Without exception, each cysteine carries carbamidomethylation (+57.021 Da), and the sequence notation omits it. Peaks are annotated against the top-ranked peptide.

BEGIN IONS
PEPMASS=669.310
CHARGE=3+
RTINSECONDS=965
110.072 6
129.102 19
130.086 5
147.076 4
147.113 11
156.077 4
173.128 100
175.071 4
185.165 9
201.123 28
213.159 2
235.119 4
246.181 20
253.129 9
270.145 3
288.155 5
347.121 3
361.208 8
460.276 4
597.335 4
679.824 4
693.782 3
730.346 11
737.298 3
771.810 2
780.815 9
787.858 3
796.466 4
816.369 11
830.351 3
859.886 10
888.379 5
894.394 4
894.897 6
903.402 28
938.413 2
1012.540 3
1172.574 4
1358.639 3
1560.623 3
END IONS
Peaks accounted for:
147.113,y1 +K
246.181,y2 +V
361.208,y3 +D
460.276,y4 +V
597.335,y5 +H
796.466,y7 +KA
1012.540,y9 +TD
1172.574,y10 +C
1358.639,y12 +GE
679.824,y12^2
730.346,y13^2 +T
787.858,y14^2 +D
816.369,y15^2 +G
859.886,y16^2 +S
903.402,y17^2 +S
201.123,b2 +SL
288.155,b3 +S
129.102,y1-18
130.086,y1-17
894.394,y17-18^2
270.145,b3-18
173.128,a2
147.076,internal SS-28
175.071,internal SS
347.121,internal SSGD
110.072,imm. H
894.897,y17-18^2 iso1
Rank 1: SLSSGDTGECTDKAHVDVK
Est. probability: 99%
Mods: only the fixed ones; Theoretical neutral mass: 2004.9058 Da; Explained intensity: 85%; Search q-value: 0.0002; Precursor neutral mass: 2004.908 Da; Order taken from the database: S1-L2, G8-E9, T11-D12, K13-A14

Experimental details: For digestion, trypsin was used. MS used: Q Exactive HF-X.